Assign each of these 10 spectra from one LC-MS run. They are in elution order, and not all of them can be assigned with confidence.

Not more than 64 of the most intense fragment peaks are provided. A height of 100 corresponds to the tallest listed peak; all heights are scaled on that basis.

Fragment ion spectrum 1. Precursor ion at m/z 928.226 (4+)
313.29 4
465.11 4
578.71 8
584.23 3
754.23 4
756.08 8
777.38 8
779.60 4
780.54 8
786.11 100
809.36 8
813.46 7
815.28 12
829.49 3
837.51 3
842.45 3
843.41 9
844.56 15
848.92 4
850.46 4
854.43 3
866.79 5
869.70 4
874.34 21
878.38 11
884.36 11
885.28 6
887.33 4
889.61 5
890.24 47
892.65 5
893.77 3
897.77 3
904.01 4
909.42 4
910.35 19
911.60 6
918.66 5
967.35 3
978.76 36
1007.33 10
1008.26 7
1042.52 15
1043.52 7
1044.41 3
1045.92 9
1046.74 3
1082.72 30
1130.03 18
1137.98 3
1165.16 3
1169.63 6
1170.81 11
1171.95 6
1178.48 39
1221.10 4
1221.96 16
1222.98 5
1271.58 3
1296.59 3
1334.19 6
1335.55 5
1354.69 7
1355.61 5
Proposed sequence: AQPPAPQSPPAPQSPPAGTLSGLSQTHPSQQ[Deamidated]HVGLSR (outside chance, 15%); else AQPPAPQSPPAPQSPPAGTLSGLSQTHPSQ[Deamidated]QHVGLSR (outside chance, 10%); else AQPPAPQSPPAPQSPPAGTLSGLSQ[Deamidated]THPSQQHVGLSR (outside chance, 10%)
Positional isomers that this scan does not fully resolve.
Peaks accounted for, assuming the first:
313.29 4 ?
465.11 4 b5
578.71 8 ?
584.23 3 ?
754.23 4 ?
756.08 8 ?
777.38 8 b8
779.60 4 ?
780.54 8 ?
786.11 100 y23+++
809.36 8 ?
813.46 7 ?
815.28 12 y24+++
829.49 3 ?
837.51 3 ?
842.45 3 ?
843.41 9 ?
844.56 15 ?
848.92 4 ?
850.46 4 ?
854.43 3 ?
866.79 5 ?
869.70 4 ?
874.34 21 b9
878.38 11 ?
884.36 11 y26-H2O+++
885.28 6 ?
887.33 4 ?
889.61 5 b19++
890.24 47 y26+++
892.65 5 ?
893.77 3 ?
897.77 3 ?
904.01 4 ?
909.42 4 ?
910.35 19 y17++
911.60 6 ?
918.66 5 ?
967.35 3 ?
978.76 36 y29+++
1007.33 10 ?
1008.26 7 ?
1042.52 15 b11
1043.52 7 b11 isotope
1044.41 3 ?
1045.92 9 y20++
1046.74 3 ?
1082.72 30 y32+++
1130.03 18 y22++
1137.98 3 ?
1165.16 3 ?
1169.63 6 ?
1170.81 11 ?
1171.95 6 ?
1178.48 39 y23++
1221.10 4 ?
1221.96 16 y24++
1222.98 5 ?
1271.58 3 ?
1296.59 3 ?
1334.19 6 ?
1335.55 5 ?
1354.69 7 b14
1355.61 5 b14 isotope

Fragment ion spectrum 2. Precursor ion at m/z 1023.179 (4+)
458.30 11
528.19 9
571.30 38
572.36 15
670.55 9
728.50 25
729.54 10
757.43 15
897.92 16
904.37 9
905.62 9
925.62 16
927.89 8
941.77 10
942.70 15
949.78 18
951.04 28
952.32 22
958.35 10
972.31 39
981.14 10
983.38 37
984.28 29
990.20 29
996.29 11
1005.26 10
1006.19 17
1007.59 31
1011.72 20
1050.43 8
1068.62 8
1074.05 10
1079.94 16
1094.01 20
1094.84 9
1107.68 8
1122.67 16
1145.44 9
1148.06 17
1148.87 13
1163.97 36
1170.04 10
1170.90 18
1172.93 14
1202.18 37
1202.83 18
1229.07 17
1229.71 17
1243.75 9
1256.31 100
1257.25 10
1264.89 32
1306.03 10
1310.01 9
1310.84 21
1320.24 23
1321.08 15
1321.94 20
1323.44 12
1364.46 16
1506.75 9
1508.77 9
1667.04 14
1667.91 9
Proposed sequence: no peptide assigned

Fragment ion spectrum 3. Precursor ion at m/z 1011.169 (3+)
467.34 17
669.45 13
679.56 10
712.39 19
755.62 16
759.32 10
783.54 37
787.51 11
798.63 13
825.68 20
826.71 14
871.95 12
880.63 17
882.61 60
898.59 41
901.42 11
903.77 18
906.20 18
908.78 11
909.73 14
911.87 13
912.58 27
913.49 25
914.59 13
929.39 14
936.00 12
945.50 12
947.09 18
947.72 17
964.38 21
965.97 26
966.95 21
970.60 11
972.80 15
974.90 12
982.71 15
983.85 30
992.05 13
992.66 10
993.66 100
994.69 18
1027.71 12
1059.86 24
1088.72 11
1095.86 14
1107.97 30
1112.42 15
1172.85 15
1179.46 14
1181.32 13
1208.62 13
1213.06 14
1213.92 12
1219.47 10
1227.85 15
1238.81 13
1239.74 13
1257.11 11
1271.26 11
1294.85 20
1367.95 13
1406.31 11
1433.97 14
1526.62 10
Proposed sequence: RAESPGAPFPGASGPGPGPGAGMDGPGASAVVVR via the M+1 peak (favoured, 80%)
Peaks accounted for:
467.34 17 ?
669.45 13 b7
679.56 10 ?
712.39 19 ?
755.62 16 ?
759.32 10 ?
783.54 37 ?
787.51 11 ?
798.63 13 ?
825.68 20 ?
826.71 14 ?
871.95 12 ?
880.63 17 ?
882.61 60 ?
898.59 41 ?
901.42 11 ?
903.77 18 y21++
906.20 18 ?
908.78 11 b21++
909.73 14 ?
911.87 13 ?
912.58 27 y10
913.49 25 ?
914.59 13 ?
929.39 14 ?
936.00 12 ?
945.50 12 ?
947.09 18 y22++
947.72 17 ?
964.38 21 ?
965.97 26 ?
966.95 21 ?
970.60 11 ?
972.80 15 ?
974.90 12 ?
982.71 15 y23++
983.85 30 ?
992.05 13 ?
992.66 10 ?
993.66 100 b23-H2O++
994.69 18 ?
1027.71 12 y11
1059.86 24 y25++ or b24++
1088.72 11 b25++
1095.86 14 ?
1107.97 30 ?
1112.42 15 ?
1172.85 15 ?
1179.46 14 ?
1181.32 13 ?
1208.62 13 ?
1213.06 14 ?
1213.92 12 ?
1219.47 10 ?
1227.85 15 ?
1238.81 13 ?
1239.74 13 ?
1257.11 11 ?
1271.26 11 b30-H2O++
1294.85 20 ?
1367.95 13 ?
1406.31 11 ?
1433.97 14 ?
1526.62 10 ?

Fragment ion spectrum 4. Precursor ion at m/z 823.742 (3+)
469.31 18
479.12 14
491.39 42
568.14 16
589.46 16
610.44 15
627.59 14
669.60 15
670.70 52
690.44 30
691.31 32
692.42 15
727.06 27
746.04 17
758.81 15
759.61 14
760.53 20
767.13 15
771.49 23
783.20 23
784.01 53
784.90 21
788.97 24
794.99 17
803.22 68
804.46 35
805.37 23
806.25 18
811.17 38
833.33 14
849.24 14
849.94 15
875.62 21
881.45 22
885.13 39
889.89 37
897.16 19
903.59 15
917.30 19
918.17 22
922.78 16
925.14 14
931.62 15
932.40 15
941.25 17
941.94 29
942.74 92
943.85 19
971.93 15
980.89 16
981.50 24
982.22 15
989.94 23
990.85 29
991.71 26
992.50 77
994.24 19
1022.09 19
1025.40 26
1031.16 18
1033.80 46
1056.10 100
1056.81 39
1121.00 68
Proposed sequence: GTAEGAVDAMLLHGQDVITVSN[Deamidated]GGR (probable, 90%)
Peaks accounted for:
469.31 18 b6-H2O
479.12 14 ?
491.39 42 y5
568.14 16 ?
589.46 16 ?
610.44 15 ?
627.59 14 ?
669.60 15 ?
670.70 52 y13++
690.44 30 ?
691.31 32 y7
692.42 15 y7 isotope
727.06 27 ?
746.04 17 ?
758.81 15 ?
759.61 14 ?
760.53 20 ?
767.13 15 ?
771.49 23 ?
783.20 23 ?
784.01 53 y15++ or b16++
784.90 21 ?
788.97 24 ?
794.99 17 ?
803.22 68 ?
804.46 35 ?
805.37 23 ?
806.25 18 ?
811.17 38 ?
833.33 14 ?
849.24 14 ?
849.94 15 ?
875.62 21 ?
881.45 22 ?
885.13 39 y17++
889.89 37 b18++
897.16 19 ?
903.59 15 y9
917.30 19 ?
918.17 22 ?
922.78 16 ?
925.14 14 ?
931.62 15 ?
932.40 15 ?
941.25 17 ?
941.94 29 ?
942.74 92 y18++
943.85 19 ?
971.93 15 ?
980.89 16 ?
981.50 24 ?
982.22 15 ?
989.94 23 b20++
990.85 29 ?
991.71 26 ?
992.50 77 ?
994.24 19 ?
1022.09 19 ?
1025.40 26 ?
1031.16 18 ?
1033.80 46 b21++
1056.10 100 y21++
1056.81 39 ?
1121.00 68 y22++

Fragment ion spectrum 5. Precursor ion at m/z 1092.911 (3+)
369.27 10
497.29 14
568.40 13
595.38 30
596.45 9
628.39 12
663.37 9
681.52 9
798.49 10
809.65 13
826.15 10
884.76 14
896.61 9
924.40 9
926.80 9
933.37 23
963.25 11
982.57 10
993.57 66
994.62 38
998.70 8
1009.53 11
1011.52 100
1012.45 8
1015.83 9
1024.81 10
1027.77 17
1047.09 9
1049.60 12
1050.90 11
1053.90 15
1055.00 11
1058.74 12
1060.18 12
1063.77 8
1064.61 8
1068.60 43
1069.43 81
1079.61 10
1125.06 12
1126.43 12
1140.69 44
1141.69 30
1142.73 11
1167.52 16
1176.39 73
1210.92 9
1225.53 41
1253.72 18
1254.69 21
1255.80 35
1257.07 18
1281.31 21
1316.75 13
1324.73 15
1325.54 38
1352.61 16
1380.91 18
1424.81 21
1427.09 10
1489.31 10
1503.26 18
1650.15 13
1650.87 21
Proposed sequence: LSVEAQAQVTLN[Deamidated]GVSKPEAVLFPVSDWHPR via the M+1 peak (probable, 90%)
Peaks accounted for:
369.27 10 ?
497.29 14 y8++
568.40 13 ?
595.38 30 y4
596.45 9 y4 isotope
628.39 12 b6
663.37 9 ?
681.52 9 b7-H2O
798.49 10 ?
809.65 13 ?
826.15 10 ?
884.76 14 ?
896.61 9 y7
924.40 9 ?
926.80 9 ?
933.37 23 y16++
963.25 11 ?
982.57 10 y17++
993.57 66 y8
994.62 38 y8 isotope
998.70 8 ?
1009.53 11 b10-H2O
1011.52 100 y18++
1012.45 8 ?
1015.83 9 ?
1024.81 10 ?
1027.77 17 ?
1047.09 9 ?
1049.60 12 ?
1050.90 11 ?
1053.90 15 ?
1055.00 11 ?
1058.74 12 ?
1060.18 12 ?
1063.77 8 ?
1064.61 8 ?
1068.60 43 y19++ or b21++
1069.43 81 ?
1079.61 10 ?
1125.06 12 y20++
1126.43 12 ?
1140.69 44 b11 or y9
1141.69 30 ?
1142.73 11 ?
1167.52 16 ?
1176.39 73 ?
1210.92 9 ?
1225.53 41 y22++
1253.72 18 y10
1254.69 21 ?
1255.80 35 b12
1257.07 18 ?
1281.31 21 ?
1316.75 13 ?
1324.73 15 y24++
1325.54 38 ?
1352.61 16 ?
1380.91 18 ?
1424.81 21 ?
1427.09 10 ?
1489.31 10 ?
1503.26 18 b28++
1650.15 13 ?
1650.87 21 ?

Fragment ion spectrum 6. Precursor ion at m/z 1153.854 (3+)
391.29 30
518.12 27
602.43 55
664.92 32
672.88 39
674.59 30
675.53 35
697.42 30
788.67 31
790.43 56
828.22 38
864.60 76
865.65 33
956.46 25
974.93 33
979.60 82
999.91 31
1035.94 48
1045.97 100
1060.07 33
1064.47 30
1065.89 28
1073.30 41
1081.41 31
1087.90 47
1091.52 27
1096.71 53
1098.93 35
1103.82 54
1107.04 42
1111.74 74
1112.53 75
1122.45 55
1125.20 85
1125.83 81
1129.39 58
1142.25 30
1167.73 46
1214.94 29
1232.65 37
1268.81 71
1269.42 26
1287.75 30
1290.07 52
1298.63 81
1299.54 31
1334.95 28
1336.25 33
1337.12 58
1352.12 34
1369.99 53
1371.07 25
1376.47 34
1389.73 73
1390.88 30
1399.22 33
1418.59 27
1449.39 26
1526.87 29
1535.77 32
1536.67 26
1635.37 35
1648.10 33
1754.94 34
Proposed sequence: GADPFKGDPFQNDPFAEQQTTSTDPFGGDPFK via the M+1 peak (outside chance, 30%); else GADPFKGDPFQNDPFAEQ[Deamidated]QTTSTDPFGGDPFK (outside chance, 20%); else GADPFKGDPFQN[Deamidated]DPFAEQQTTSTDPFGGDPFK (outside chance, 15%); else GADPFKGDPFQNDPFAEQQ[Deamidated]TTSTDPFGGDPFK (outside chance, 15%)
Peaks accounted for, assuming the first:
391.29 30 y3
518.12 27 ?
602.43 55 ?
664.92 32 ?
672.88 39 ?
674.59 30 ?
675.53 35 ?
697.42 30 ?
788.67 31 ?
790.43 56 ?
828.22 38 ?
864.60 76 y8
865.65 33 y8 isotope
956.46 25 ?
974.93 33 ?
979.60 82 y9
999.91 31 ?
1035.94 48 y19++
1045.97 100 ?
1060.07 33 ?
1064.47 30 ?
1065.89 28 ?
1073.30 41 ?
1081.41 31 ?
1087.90 47 ?
1091.52 27 ?
1096.71 53 ?
1098.93 35 ?
1103.82 54 ?
1107.04 42 ?
1111.74 74 ?
1112.53 75 ?
1122.45 55 ?
1125.20 85 ?
1125.83 81 ?
1129.39 58 ?
1142.25 30 ?
1167.73 46 y11
1214.94 29 ?
1232.65 37 ?
1268.81 71 y12
1269.42 26 ?
1287.75 30 y23++
1290.07 52 ?
1298.63 81 ?
1299.54 31 ?
1334.95 28 ?
1336.25 33 y24++
1337.12 58 ?
1352.12 34 ?
1369.99 53 ?
1371.07 25 ?
1376.47 34 ?
1389.73 73 b13
1390.88 30 b13 isotope
1399.22 33 ?
1418.59 27 ?
1449.39 26 ?
1526.87 29 ?
1535.77 32 ?
1536.67 26 ?
1635.37 35 ?
1648.10 33 ?
1754.94 34 y16

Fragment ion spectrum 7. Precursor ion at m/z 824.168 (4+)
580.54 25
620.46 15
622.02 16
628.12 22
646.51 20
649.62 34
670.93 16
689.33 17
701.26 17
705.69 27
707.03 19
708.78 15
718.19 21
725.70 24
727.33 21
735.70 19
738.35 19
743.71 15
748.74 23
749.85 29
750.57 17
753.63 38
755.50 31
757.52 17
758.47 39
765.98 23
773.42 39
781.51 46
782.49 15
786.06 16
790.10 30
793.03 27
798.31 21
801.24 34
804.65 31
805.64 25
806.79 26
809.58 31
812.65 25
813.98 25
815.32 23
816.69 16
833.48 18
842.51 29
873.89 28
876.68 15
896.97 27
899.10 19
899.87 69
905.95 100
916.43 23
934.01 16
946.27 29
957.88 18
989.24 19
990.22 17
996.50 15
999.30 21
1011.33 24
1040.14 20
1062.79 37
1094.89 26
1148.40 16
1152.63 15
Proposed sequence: no reliable match

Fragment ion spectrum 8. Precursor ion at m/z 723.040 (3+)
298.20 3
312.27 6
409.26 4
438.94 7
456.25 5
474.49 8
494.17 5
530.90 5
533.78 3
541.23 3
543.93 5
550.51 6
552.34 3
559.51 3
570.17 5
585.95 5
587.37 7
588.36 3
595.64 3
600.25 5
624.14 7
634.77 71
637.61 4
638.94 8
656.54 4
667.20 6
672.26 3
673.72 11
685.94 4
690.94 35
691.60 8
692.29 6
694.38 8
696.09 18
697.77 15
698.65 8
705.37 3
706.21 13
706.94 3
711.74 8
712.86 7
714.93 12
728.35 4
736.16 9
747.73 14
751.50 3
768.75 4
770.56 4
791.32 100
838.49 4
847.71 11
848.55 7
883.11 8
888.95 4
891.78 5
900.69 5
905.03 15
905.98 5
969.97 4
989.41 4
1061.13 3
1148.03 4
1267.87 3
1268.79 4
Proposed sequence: NN[Deamidated]EDISIIPPLFTVSVDHR (outside chance, 20%); else N[Deamidated]NEDISIIPPLFTVSVDHR (outside chance, 20%)
Positional isomers that this scan does not fully resolve.
Peaks accounted for, assuming the first:
298.20 3 ?
312.27 6 y2
409.26 4 ?
438.94 7 ?
456.25 5 ?
474.49 8 b4
494.17 5 ?
530.90 5 ?
533.78 3 ?
541.23 3 ?
543.93 5 ?
550.51 6 ?
552.34 3 ?
559.51 3 ?
570.17 5 ?
585.95 5 ?
587.37 7 b5
588.36 3 b5 isotope
595.64 3 ?
600.25 5 ?
624.14 7 ?
634.77 71 y11++
637.61 4 ?
638.94 8 ?
656.54 4 b6-H2O
667.20 6 ?
672.26 3 ?
673.72 11 ?
685.94 4 ?
690.94 35 y12++
691.60 8 ?
692.29 6 ?
694.38 8 ?
696.09 18 ?
697.77 15 ?
698.65 8 ?
705.37 3 ?
706.21 13 ?
706.94 3 ?
711.74 8 ?
712.86 7 ?
714.93 12 ?
728.35 4 ?
736.16 9 ?
747.73 14 y13++
751.50 3 ?
768.75 4 ?
770.56 4 b7-NH3
791.32 100 y14++
838.49 4 ?
847.71 11 y15++
848.55 7 ?
883.11 8 ?
888.95 4 ?
891.78 5 ?
900.69 5 b8
905.03 15 y16++
905.98 5 ?
969.97 4 ?
989.41 4 ?
1061.13 3 ?
1148.03 4 ?
1267.87 3 y11
1268.79 4 ?

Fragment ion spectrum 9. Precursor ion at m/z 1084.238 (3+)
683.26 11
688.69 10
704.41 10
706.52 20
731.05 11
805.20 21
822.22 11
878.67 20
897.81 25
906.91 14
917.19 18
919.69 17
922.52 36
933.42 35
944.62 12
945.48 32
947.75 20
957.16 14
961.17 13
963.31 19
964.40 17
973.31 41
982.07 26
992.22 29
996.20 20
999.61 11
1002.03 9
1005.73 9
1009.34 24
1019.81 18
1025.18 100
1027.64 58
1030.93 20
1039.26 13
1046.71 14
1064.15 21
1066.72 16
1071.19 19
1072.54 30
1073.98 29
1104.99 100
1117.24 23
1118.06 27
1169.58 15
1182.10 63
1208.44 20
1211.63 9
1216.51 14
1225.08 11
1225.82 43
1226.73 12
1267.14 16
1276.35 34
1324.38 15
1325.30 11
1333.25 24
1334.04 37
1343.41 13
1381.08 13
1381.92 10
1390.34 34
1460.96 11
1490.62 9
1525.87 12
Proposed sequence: VTLSALDTSESSFTPLVVIELAQ[Deamidated]DVKEETK (favoured, 70%)
Peaks accounted for:
683.26 11 ?
688.69 10 ?
704.41 10 ?
706.52 20 ?
731.05 11 ?
805.20 21 ?
822.22 11 ?
878.67 20 ?
897.81 25 ?
906.91 14 ?
917.19 18 ?
919.69 17 ?
922.52 36 ?
933.42 35 ?
944.62 12 ?
945.48 32 ?
947.75 20 ?
957.16 14 y17++
961.17 13 ?
963.31 19 ?
964.40 17 ?
973.31 41 ?
982.07 26 ?
992.22 29 ?
996.20 20 ?
999.61 11 ?
1002.03 9 ?
1005.73 9 ?
1009.34 24 ?
1019.81 18 ?
1025.18 100 ?
1027.64 58 ?
1030.93 20 y18++
1039.26 13 ?
1046.71 14 ?
1064.15 21 ?
1066.72 16 ?
1071.19 19 ?
1072.54 30 ?
1073.98 29 y19++
1104.99 100 ?
1117.24 23 ?
1118.06 27 y20++
1169.58 15 ?
1182.10 63 y21++
1208.44 20 ?
1211.63 9 ?
1216.51 14 ?
1225.08 11 ?
1225.82 43 y22++
1226.73 12 ?
1267.14 16 ?
1276.35 34 y23++
1324.38 15 ?
1325.30 11 ?
1333.25 24 ?
1334.04 37 y24++
1343.41 13 ?
1381.08 13 ?
1381.92 10 ?
1390.34 34 y25++
1460.96 11 ?
1490.62 9 ?
1525.87 12 y28++

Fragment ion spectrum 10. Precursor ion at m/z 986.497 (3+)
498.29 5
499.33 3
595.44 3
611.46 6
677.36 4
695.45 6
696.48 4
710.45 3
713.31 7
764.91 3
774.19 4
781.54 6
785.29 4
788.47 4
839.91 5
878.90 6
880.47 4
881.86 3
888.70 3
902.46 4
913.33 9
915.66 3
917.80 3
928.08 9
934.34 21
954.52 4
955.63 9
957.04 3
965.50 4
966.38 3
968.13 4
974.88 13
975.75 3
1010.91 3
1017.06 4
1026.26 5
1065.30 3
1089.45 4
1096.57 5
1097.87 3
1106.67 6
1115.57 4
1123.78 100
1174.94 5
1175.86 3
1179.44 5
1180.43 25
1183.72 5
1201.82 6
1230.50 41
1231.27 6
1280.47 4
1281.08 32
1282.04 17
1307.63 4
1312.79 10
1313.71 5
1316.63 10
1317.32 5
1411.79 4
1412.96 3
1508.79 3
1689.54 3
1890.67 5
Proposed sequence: TGPAATTLPDGAAAESLVESSEVAVIGFFK with a sodium ion in place of a proton (+21.982 Da) (unlocalised) (probable, 90%)
Peaks accounted for:
498.29 5 y4
499.33 3 ?
595.44 3 ?
611.46 6 y5
677.36 4 ?
695.45 6 b8-H2O
696.48 4 ?
710.45 3 y6
713.31 7 b8
764.91 3 ?
774.19 4 ?
781.54 6 y7
785.29 4 ?
788.47 4 ?
839.91 5 ?
878.90 6 ?
880.47 4 y8
881.86 3 ?
888.70 3 ?
902.46 4 ?
913.33 9 ?
915.66 3 ?
917.80 3 ?
928.08 9 ?
934.34 21 ?
954.52 4 a11
955.63 9 ?
957.04 3 ?
965.50 4 ?
966.38 3 ?
968.13 4 ?
974.88 13 b21++
975.75 3 ?
1010.91 3 ?
1017.06 4 y20++
1026.26 5 ?
1065.30 3 ?
1089.45 4 ?
1096.57 5 ?
1097.87 3 ?
1106.67 6 b13-H2O
1115.57 4 b24-H2O++
1123.78 100 ?
1174.94 5 ?
1175.86 3 ?
1179.44 5 ?
1180.43 25 ?
1183.72 5 y11
1201.82 6 ?
1230.50 41 y24++ or b26++
1231.27 6 ?
1280.47 4 ?
1281.08 32 y25++
1282.04 17 ?
1307.63 4 ?
1312.79 10 ?
1313.71 5 ?
1316.63 10 y26++ or y12-H2O
1317.32 5 ?
1411.79 4 b16
1412.96 3 b16 isotope
1508.79 3 ?
1689.54 3 ?
1890.67 5 ?

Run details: The specimen is from Homo sapiens. Experimental condition: strain: HUVEC; material: cells. Proteins were proteolysed with trypsin. How were the spectra acquired? On LTQ Orbitrap Elite, using CID. Fragment masses are of low resolution, good to about 0.5 m/z.